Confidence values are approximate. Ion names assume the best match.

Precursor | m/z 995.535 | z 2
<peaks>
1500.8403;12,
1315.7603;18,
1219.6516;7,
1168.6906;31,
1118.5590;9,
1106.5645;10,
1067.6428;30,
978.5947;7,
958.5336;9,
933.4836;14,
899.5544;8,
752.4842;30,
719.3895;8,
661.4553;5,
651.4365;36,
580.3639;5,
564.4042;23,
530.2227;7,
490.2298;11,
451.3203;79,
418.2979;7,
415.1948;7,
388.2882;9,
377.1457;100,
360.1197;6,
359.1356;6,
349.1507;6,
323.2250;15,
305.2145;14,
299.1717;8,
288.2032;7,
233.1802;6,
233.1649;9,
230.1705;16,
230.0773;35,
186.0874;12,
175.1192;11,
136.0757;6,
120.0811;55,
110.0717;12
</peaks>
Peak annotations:
451.3203 y1 +K(tmtpro)
564.4042 y2 +L
651.4365 y3 +S
752.4842 y4 +T
899.5544 y5 +F
1067.6428 y7 +AP
1168.6906 y8 +T
1315.7603 y9 +F
1500.8403 y11 +GQ
230.0773 b2 +ND
377.1457 b3 +F
490.2298 b4 +I
978.5947 y6-H2O
359.1356 b3-H2O
360.1197 b3-NH3
530.2227 b5-NH3
349.1507 a3
186.0874 int GQ
299.1717 int IGQ
120.0811 Imm-F
305.2145 cleaved tag
Ranking:
  NDFIGQFTAPFTSLK(tmtpro) [high, 99%]
Calculated monoisotopic mass: 1989.0532 Da; Explained intensity: 76%; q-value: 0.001; From protein: Phosphoinositide phospholipase C (PLCD1, A0A9F2WJJ2); Observed mass: 1989.055 Da

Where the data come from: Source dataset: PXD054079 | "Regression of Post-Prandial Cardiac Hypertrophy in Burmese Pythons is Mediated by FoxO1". The sample was sourced from Python bivittatus. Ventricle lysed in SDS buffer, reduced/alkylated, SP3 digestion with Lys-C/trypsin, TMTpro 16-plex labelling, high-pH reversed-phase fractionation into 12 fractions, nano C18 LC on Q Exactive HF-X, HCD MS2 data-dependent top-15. Sample conditions: material: heart ventricle tissue; mixed: pooled feeding timepoints (TMT multiplex). The digestion used trypsin. Data acquired on Q Exactive HF-X. Note that fragments of known charge are reported as if singly charged.